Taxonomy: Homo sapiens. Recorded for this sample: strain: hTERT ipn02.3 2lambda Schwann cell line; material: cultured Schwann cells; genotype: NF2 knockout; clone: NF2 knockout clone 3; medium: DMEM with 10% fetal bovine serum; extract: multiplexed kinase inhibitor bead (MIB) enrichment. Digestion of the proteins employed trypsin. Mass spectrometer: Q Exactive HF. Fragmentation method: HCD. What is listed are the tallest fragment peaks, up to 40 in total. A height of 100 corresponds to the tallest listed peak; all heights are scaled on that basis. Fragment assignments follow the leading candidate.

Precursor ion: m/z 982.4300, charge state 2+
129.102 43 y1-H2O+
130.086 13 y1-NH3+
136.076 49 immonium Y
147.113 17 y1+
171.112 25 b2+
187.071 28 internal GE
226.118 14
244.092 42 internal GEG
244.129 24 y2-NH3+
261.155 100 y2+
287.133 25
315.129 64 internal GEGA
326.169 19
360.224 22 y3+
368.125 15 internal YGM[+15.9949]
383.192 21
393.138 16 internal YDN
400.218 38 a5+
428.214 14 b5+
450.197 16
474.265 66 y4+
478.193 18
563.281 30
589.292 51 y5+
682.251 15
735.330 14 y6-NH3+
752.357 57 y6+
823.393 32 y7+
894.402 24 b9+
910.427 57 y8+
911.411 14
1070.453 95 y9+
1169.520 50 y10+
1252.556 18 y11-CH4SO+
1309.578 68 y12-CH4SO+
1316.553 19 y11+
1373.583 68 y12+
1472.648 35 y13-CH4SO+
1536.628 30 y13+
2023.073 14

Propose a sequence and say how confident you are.
- IGEGAYGM[+15.9949]VC[+57.0215]SAYDNVNK - high